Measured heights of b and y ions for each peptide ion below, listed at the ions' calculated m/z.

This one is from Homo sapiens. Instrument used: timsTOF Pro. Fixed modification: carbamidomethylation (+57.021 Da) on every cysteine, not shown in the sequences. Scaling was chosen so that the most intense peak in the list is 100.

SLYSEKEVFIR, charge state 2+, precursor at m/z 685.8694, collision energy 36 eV
m/z 791.477 intensiteit 100 <y6>, m/z 534.340 intensiteit 82 <y4>, m/z 1007.552 intensiteit 55 <y8>, m/z 663.382 intensiteit 51 <y5>, m/z 201.123 intensiteit 43 <b2>, m/z 580.261 intensiteit 40 <b5>, m/z 435.271 intensiteit 32 <y3>, m/z 1170.615 intensiteit 32 <y9>,
m/z 288.203 intensiteit 31 <y2>, m/z 708.356 intensiteit 29 <b6>, m/z 1083.536 intensiteit 26 <b9>, m/z 837.399 intensiteit 24 <b7>, m/z 920.520 intensiteit 22 <y7>, m/z 364.187 intensiteit 16 <b3>

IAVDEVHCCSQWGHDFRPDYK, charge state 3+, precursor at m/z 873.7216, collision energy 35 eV
m/z 539.259 intensiteit 100 <y8++>, m/z 310.176 intensiteit 86 <y2>, m/z 996.915 intensiteit 85 <y15++>, m/z 1155.494 intensiteit 82 <b19++>, m/z 522.256 intensiteit 76 <y4>, m/z 928.386 intensiteit 75 <y14++>, m/z 413.216 intensiteit 71 <y6++>, m/z 840.356 intensiteit 70 <b14++>,
m/z 528.266 intensiteit 60 <b5>, m/z 1218.018 intensiteit 60 <y19++>, m/z 627.335 intensiteit 54 <b6>, m/z 1049.455 intensiteit 53 <b17++>, m/z 567.770 intensiteit 51 <y9++>, m/z 825.425 intensiteit 47 <y6>, m/z 924.424 intensiteit 41 <b8>, m/z 1110.971 intensiteit 41 <y17++>,
m/z 678.357 intensiteit 40 <y5>, m/z 660.810 intensiteit 38 <y10++>, m/z 1046.449 intensiteit 37 <y16++>, m/z 1168.484 intensiteit 30 <y18++>, m/z 768.355 intensiteit 24 <y12++>, m/z 1134.533 intensiteit 21 <y9>, m/z 897.870 intensiteit 11 <b15++>, m/z 940.452 intensiteit 10 <y7>,
m/z 764.394 intensiteit 9 <b7>, m/z 771.827 intensiteit 9 <b13++>, m/z 1253.537 intensiteit 9 <y20++>

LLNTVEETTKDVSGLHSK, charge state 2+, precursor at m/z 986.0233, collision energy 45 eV
m/z 670.377 intensiteit 100 <b6>, m/z 484.288 intensiteit 83 <y4>, m/z 442.266 intensiteit 79 <b4>, m/z 1244.637 intensiteit 79 <b11>, m/z 1430.737 intensiteit 75 <b13>, m/z 371.204 intensiteit 68 <y3>, m/z 628.341 intensiteit 60 <y6>, m/z 1343.705 intensiteit 54 <b12>,
m/z 341.218 intensiteit 46 <b3>, m/z 1301.670 intensiteit 41 <y12>, m/z 727.410 intensiteit 19 <y7>, m/z 541.334 intensiteit 17 <b5>, m/z 227.175 intensiteit 16 <b2>, m/z 1172.627 intensiteit 16 <y11>

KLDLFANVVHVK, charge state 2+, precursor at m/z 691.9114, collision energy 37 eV
m/z 242.186 intensiteit 100 <b2>, m/z 357.213 intensiteit 96 <b3>, m/z 766.457 intensiteit 92 <y7>, m/z 383.240 intensiteit 80 <y3>, m/z 581.377 intensiteit 52 <y5>, m/z 901.514 intensiteit 50 <b8>, m/z 688.403 intensiteit 47 <b6>, m/z 1000.583 intensiteit 44 <b9>,
m/z 695.420 intensiteit 39 <y6>, m/z 617.366 intensiteit 38 <b5>, m/z 913.525 intensiteit 38 <y8>, m/z 1137.641 intensiteit 37 <b10>, m/z 246.181 intensiteit 29 <y2>, m/z 482.309 intensiteit 23 <y4>, m/z 470.297 intensiteit 22 <b4>, m/z 802.446 intensiteit 22 <b7>,
m/z 1026.609 intensiteit 20 <y9>, m/z 1141.636 intensiteit 19 <y10>, m/z 1254.720 intensiteit 17 <y11>

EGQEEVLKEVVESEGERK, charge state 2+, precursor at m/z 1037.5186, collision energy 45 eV
m/z 1161.575 intensiteit 100 <y10>, m/z 444.173 intensiteit 93 <b4>, m/z 705.353 intensiteit 53 <y6>, m/z 489.278 intensiteit 44 <y4>, m/z 303.214 intensiteit 35 <y2>, m/z 933.464 intensiteit 27 <y8>, m/z 672.284 intensiteit 26 <b6>, m/z 1240.642 intensiteit 15 <b11>,
m/z 1032.532 intensiteit 14 <y9>, m/z 1402.754 intensiteit 12 <y12>

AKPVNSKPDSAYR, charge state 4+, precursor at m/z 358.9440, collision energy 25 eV
m/z 708.331 intensiteit 100 <y6>, m/z 338.182 intensiteit 91 <y2>, m/z 611.278 intensiteit 79 <y5>, m/z 496.251 intensiteit 70 <y4>, m/z 354.669 intensiteit 57 <y6++>, m/z 396.261 intensiteit 54 <b4>, m/z 409.219 intensiteit 50 <y3>, m/z 418.717 intensiteit 44 <y7++>,
m/z 297.192 intensiteit 35 <b3>, m/z 923.458 intensiteit 33 <y8>, m/z 836.426 intensiteit 30 <y7>, m/z 1037.501 intensiteit 18 <y9>, m/z 548.293 intensiteit 8 <b11++>

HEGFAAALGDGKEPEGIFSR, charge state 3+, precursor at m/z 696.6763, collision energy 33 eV
m/z 805.420 intensiteit 100 <y7>, m/z 975.981 intensiteit 92 <y19++>, m/z 911.460 intensiteit 70 <y18++>, m/z 560.293 intensiteit 63 <y10++>, m/z 708.367 intensiteit 61 <y6>, m/z 1026.464 intensiteit 58 <b11>, m/z 690.831 intensiteit 52 <b14++>, m/z 646.318 intensiteit 50 <y12++>,
m/z 577.783 intensiteit 48 <b12++>, m/z 854.416 intensiteit 44 <b9>, m/z 642.304 intensiteit 42 <b13++>, m/z 613.273 intensiteit 41 <b6>, m/z 809.415 intensiteit 38 <y16++>, m/z 267.109 intensiteit 37 <b2>, m/z 399.201 intensiteit 36 <b8++>, m/z 403.214 intensiteit 36 <y7++>,
m/z 542.236 intensiteit 29 <b5>, m/z 702.859 intensiteit 29 <y13++>, m/z 934.463 intensiteit 24 <y8>, m/z 969.442 intensiteit 23 <b10>, m/z 1119.579 intensiteit 19 <y10>, m/z 579.325 intensiteit 18 <y5>, m/z 797.394 intensiteit 18 <b8>, m/z 840.405 intensiteit 18 <b17++>,
m/z 324.130 intensiteit 17 <b3>, m/z 409.219 intensiteit 8 <y3>, m/z 471.199 intensiteit 8 <b4>, m/z 684.310 intensiteit 8 <b7>, m/z 1234.606 intensiteit 8 <y11>, m/z 1291.628 intensiteit 8 <y12>

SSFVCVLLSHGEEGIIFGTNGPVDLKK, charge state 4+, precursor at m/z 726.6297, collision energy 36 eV
m/z 514.790 intensiteit 100 <y10++>, m/z 999.518 intensiteit 88 <y19++>, m/z 275.208 intensiteit 81 <y2>, m/z 588.325 intensiteit 78 <y11++>, m/z 1028.573 intensiteit 73 <y10>, m/z 680.307 intensiteit 63 <b6>, m/z 421.208 intensiteit 58 <b4>, m/z 1175.642 intensiteit 56 <y11>,
m/z 388.292 intensiteit 51 <y3>, m/z 503.319 intensiteit 49 <y4>, m/z 350.224 intensiteit 42 <y6++>, m/z 870.504 intensiteit 37 <y8>, m/z 938.469 intensiteit 34 <b17++>, m/z 486.280 intensiteit 33 <y9++>, m/z 1056.060 intensiteit 30 <y20++>, m/z 699.440 intensiteit 27 <y6>,
m/z 756.461 intensiteit 15 <y7>, m/z 1162.136 intensiteit 15 <y22++>, m/z 971.552 intensiteit 14 <y9>

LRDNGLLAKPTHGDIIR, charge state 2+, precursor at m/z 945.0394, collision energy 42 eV
m/z 401.287 intensiteit 100 <y3>, m/z 573.336 intensiteit 83 <y5>, m/z 1488.792 intensiteit 79 <b14>, m/z 385.219 intensiteit 74 <b3>, m/z 853.489 intensiteit 72 <b8>, m/z 499.262 intensiteit 46 <b4>, m/z 908.495 intensiteit 29 <y8>, m/z 782.452 intensiteit 19 <b7>,
m/z 1179.684 intensiteit 15 <b11>